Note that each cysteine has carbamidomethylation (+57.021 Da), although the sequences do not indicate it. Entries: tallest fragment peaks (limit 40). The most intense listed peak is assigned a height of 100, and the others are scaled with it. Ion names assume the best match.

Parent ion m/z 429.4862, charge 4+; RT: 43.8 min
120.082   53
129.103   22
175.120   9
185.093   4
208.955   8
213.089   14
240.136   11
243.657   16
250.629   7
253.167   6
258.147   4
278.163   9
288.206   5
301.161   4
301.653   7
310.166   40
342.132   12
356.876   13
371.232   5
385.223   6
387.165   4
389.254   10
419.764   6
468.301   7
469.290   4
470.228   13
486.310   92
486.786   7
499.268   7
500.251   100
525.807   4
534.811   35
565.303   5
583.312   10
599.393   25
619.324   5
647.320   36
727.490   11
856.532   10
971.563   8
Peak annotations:
120.082  imm(F)
175.120  y1
185.093  int PD-CO
213.089  int PD
240.136  int EK-H2O
243.657  y4 2+
250.629  b4 2+
253.167  b2-NH3
258.147  int EK
288.206  y2
342.132  int PDE
356.876  y9 3+
371.232  int EKI
385.223  b3
387.165  int RN[Deamidated]D
389.254  y3
419.764  y7-H2O 2+
468.301  y4-H2O
470.228  int PDEK
486.310  y4
500.251  b4
525.807  y9-H2O 2+
534.811  y9 2+
583.312  int PDEKI
599.393  y5
619.324  a5
647.320  b5
727.490  y6
856.532  y7
971.563  y8
Interpretation: LRN[Deamidated]DFPDEKIPTLR
Reliability: 99%
Lower-ranked matches: -
Modifications: deamidation on N3; Theoretical neutral mass: 1713.9050 Da; Mass error: +6.2 ppm; Explained intensity: 83%; From protein: Glycerophosphodiester phosphodiesterase 1 (GDE1, Q9NZC3); Measured neutral mass: 1713.916 Da

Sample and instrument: The analysed material came from Homo sapiens. Proteolysis: trypsin. Fragmentation was done with HCD.